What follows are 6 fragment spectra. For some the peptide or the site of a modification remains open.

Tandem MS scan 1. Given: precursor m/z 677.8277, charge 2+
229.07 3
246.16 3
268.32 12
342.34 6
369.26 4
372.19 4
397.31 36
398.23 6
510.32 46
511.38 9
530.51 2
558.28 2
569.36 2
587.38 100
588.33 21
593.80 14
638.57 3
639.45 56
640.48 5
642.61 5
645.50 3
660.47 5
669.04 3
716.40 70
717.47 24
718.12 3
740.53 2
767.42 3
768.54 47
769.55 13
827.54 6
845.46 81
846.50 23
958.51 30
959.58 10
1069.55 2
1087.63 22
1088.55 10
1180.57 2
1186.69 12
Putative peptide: (+26)-AAVELEEPEDAR
Confidence in the match: 90%
Mass error: -0.3 ppm
Share of listed intensity explained: 95%
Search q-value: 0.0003
Assignments: 246.16 = y2, 587.38 = y5, 716.40 = y6, 845.46 = y7, 958.51 = y8, 1087.63 = y9, 1186.69 = y10, 593.80 = y10++, 268.32 = b3, 397.31 = b4, 510.32 = b5, 639.45 = b6, 768.54 = b7, 1180.57 = b11, 569.36 = y5-H2O, 827.54 = y7-H2O, 1069.55 = y9-H2O, 369.26 = a4, 740.53 = a7, 669.04 = precursor-H2O++, 398.23 = b4 isotope, 511.38 = b5 isotope, 588.33 = y5 isotope, 640.48 = b6 isotope, 717.47 = y6 isotope, 769.55 = b7 isotope, 846.50 = y7 isotope, 959.58 = y8 isotope, 1088.55 = y9 isotope

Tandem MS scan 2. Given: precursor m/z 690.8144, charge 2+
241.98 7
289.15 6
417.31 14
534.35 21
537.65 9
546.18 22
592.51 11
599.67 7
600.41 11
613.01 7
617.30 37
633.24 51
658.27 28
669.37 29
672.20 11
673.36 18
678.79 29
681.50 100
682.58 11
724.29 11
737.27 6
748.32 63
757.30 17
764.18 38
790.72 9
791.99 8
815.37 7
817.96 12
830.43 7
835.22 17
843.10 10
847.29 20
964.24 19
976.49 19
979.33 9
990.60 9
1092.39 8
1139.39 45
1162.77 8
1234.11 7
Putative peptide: (+26)-SQYEVMAEQNR
Confidence in the match: 90%
Mass error: +0.2 ppm
Share of listed intensity explained: 64%
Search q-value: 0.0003
Assignments: 289.15 = y2, 417.31 = y3, 546.18 = y4, 617.30 = y5, 748.32 = y6, 847.29 = y7, 976.49 = y8, 1139.39 = y9, 241.98 = b2, 534.35 = b4, 633.24 = b5, 764.18 = b6, 835.22 = b7, 964.24 = b8, 1092.39 = b9, 830.43 = y7-NH3, 681.50 = precursor-H2O++

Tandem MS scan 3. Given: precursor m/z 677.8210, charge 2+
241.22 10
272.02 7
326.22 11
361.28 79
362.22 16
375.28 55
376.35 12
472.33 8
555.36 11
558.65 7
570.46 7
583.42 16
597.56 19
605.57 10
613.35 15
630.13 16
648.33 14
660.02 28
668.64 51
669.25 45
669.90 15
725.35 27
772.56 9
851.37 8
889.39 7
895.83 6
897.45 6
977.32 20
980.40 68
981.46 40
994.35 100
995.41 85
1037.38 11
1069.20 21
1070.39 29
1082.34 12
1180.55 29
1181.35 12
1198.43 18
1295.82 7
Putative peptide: REPAE(me)QPGDGER
Confidence in the match: 60%
Next best: RE(me)PAEQPGDGER (confidence 10%); anything else (confidence 30%)
Too few site-determining ions to place the modification firmly.
Assignments for the first candidate: 361.28 = y3, 630.13 = y6, 1069.20 = y10, 1198.43 = y11, 725.35 = b6, 994.35 = b9, 1180.55 = b11, 613.35 = y6-NH3, 977.32 = b9-NH3, 851.37 = a8, 668.64 = precursor-H2O++, 362.22 = y3 isotope

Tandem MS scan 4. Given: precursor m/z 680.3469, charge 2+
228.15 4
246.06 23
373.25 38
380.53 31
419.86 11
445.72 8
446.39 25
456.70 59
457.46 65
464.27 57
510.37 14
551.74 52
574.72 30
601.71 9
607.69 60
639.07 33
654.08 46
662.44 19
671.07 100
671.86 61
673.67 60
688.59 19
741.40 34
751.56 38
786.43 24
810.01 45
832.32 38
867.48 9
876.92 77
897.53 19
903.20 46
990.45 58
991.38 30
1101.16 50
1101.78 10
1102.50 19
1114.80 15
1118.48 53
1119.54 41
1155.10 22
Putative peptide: LKQSAEEQAQ(deam)AR
Confidence in the match: 90%
Next best: LKQSAEEQ(deam)AQAR (confidence 10%)
Too few site-determining ions to place the modification firmly.
Mass error: +0.2 ppm
Share of listed intensity explained: 37%
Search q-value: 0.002
Assignments for the first candidate: 246.06 = y2, 446.39 = y4, 832.32 = y7, 903.20 = y8, 990.45 = y9, 1118.48 = y10, 457.46 = b4, 786.43 = b7, 228.15 = y2-H2O, 510.37 = b5-H2O, 897.53 = b8-NH3, 671.07 = precursor-H2O++, 991.38 = y9 isotope, 1119.54 = y10 isotope

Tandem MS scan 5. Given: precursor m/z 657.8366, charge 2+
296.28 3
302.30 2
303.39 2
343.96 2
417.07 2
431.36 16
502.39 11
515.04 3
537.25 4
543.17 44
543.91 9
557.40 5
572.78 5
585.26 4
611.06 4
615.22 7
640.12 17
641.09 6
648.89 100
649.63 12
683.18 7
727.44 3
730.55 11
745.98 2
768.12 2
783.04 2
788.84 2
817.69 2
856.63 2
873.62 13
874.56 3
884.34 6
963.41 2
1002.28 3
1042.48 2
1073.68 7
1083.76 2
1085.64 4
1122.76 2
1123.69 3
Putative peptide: QLAEE(me)DLAQQR
Confidence in the match: 85%
Next best: anything else (confidence 15%)
Mass error: +0.8 ppm
Share of listed intensity explained: 53%
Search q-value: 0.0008
Assignments: 303.39 = y2, 431.36 = y3, 502.39 = y4, 730.55 = y6, 873.62 = y7, 1073.68 = y9, 585.26 = b5, 296.28 = b3-NH3, 1122.76 = b10-H2O, 1123.69 = b10-NH3, 557.40 = a5, 648.89 = precursor-H2O++, 874.56 = y7 isotope

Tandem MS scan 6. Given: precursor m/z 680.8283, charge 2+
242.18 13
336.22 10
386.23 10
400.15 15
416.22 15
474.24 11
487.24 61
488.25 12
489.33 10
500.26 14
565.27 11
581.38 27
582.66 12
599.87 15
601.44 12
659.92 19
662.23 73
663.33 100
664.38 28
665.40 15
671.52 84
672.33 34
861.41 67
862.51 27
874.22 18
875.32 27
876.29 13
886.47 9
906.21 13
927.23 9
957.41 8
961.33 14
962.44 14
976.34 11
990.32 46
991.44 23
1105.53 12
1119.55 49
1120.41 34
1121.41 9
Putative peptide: unidentified

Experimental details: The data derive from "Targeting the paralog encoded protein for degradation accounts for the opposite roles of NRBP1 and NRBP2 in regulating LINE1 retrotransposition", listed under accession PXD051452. The sample material stems from Homo sapiens. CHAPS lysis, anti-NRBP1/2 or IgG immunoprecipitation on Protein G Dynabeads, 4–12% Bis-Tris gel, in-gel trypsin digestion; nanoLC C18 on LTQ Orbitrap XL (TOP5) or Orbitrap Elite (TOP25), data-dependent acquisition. Cleaved with trypsin. Fragment tolerance: 0.5 m/z.